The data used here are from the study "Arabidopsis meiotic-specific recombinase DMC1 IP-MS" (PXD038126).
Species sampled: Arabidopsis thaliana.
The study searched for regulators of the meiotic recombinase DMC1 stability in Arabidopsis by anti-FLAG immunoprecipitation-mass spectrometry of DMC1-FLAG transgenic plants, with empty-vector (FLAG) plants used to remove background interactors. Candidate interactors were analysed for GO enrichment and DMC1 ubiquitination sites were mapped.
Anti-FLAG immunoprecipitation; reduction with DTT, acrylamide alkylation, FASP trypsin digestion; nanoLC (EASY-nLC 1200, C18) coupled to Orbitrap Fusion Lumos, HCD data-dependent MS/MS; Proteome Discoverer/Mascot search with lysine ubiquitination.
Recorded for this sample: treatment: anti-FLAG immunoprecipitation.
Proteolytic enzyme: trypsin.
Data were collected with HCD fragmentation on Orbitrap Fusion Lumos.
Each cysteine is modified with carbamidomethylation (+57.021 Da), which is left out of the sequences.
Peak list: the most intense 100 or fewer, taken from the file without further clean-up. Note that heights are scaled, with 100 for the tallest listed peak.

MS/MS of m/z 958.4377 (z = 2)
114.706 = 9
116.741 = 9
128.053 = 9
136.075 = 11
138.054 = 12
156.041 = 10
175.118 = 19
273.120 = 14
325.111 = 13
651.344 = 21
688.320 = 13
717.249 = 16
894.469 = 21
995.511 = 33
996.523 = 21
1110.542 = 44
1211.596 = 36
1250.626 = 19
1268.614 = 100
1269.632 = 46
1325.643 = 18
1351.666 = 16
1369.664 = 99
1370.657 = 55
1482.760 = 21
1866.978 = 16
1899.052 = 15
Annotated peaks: 175.118 [y1]; 651.344 [y5]; 894.469 [y8]; 995.511 [y9]; 996.523 [y9 M+1]; 1110.542 [y10]; 1211.596 [y11]; 1250.626 [y12-H2O]; 1268.614 [y12]; 1351.666 [y13-H2O]; 1369.664 [y13]; 1370.657 [y13 M+1]; 1482.760 [y14]
Leading candidate: ADSCLTGTDTGSVSFLER
Reliability: 99%
Molecular formula: C78H126N22O32S
Calculated monoisotopic mass: 1914.8629 Da
Precursor error: -1.1 ppm
Explained intensity: 70%
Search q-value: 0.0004